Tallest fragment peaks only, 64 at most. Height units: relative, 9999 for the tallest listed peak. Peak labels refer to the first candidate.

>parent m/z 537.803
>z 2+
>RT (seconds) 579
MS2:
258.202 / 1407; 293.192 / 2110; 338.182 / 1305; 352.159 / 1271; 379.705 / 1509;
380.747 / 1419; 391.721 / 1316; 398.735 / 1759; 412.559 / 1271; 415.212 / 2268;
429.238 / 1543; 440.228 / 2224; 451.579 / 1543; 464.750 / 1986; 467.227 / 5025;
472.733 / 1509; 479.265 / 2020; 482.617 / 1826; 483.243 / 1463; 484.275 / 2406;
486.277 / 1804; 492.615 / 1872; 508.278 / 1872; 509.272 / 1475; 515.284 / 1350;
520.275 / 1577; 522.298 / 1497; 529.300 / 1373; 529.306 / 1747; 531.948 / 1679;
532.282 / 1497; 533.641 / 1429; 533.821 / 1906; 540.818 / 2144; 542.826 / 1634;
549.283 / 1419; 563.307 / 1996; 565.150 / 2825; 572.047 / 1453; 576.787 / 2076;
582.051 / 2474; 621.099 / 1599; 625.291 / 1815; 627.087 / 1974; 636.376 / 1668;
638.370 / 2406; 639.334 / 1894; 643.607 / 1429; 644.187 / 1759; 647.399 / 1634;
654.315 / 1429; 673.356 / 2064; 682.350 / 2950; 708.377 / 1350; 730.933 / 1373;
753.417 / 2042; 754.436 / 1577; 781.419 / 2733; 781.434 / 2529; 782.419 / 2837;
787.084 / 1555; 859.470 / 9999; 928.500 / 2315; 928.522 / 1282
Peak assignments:
| m/z | ion |
|---|---|
| 522.298 | y(4) |
| 859.470 | y(7) |
| 440.228 | b(4) |
| 682.350 | b(6) |
| 781.419 | b(7) |
| 928.500 | b(8) |
| 464.750 | b(8)(2+) |
| 754.436 | y(6)-18 |
| 529.300 | prec-17(2+) |
Call: SKSHIEVFK - almost certain, 99%
Formula: C49H79N13O14 | Intensity explained: 21% | Bonds covered: 6 of 8 | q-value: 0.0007 | Neutral mass: 1073.591 Da

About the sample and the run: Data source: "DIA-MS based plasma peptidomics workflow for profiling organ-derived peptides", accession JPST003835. Sample organism: Mus musculus. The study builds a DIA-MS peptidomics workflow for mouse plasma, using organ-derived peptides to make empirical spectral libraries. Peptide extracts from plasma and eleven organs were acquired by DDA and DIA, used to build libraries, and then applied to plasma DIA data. Digestion enzyme: none used. Instrument of acquisition: timsTOF HT.